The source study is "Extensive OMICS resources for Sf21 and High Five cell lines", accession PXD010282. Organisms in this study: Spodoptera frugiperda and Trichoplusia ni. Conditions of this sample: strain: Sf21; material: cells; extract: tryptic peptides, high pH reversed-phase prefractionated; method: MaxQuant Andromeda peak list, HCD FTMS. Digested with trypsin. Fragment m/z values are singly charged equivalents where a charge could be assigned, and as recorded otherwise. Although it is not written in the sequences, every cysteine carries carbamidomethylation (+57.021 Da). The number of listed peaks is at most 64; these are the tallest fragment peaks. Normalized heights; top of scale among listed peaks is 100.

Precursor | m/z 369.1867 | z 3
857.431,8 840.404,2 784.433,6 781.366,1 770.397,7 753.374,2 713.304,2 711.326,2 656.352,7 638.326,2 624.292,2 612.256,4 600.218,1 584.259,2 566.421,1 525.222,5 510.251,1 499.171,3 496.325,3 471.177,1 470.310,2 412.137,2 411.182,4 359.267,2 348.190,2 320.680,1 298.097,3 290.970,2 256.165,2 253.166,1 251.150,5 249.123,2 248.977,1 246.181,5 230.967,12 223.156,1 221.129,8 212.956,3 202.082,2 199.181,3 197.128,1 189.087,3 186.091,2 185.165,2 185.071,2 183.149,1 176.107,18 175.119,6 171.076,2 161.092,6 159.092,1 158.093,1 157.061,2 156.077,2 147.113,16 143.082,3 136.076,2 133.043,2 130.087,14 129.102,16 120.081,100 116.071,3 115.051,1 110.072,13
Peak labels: y1 = 147.113; y2 = 246.181; y3 = 359.267; y4 = 496.325; y5 = 656.352; y6 = 770.397; y7 = 857.431; b2 = 249.123; y1-H2O = 129.102; y1-NH3 = 130.087; y6-NH3 = 753.374; y7-NH3 = 840.404; a2 = 221.129; internal-TS-CO = 161.092; internal-TS-H2O = 171.076; internal-TS = 189.087; internal-SN = 202.082; internal-HL-CO = 223.156; internal-HL = 251.150; internal-CH = 298.097; internal-CHL = 411.182; internal-NCH = 412.137; internal-SNCH = 499.171; internal-CHLV = 510.251; internal-NCHL = 525.222; Imm-H = 110.072; Imm-F = 120.081; Imm-C(cam) = 133.043
Best hit: FTSNCHLVK - very high, 99%
Modified residues: only the fixed ones
Chemical formula: C48H76N14O14S
Theoretical neutral mass: 1104.5386 Da
Error: -0.3 ppm
Intensity explained: 70%
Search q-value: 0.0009
Stretches of unproven order: F1-T2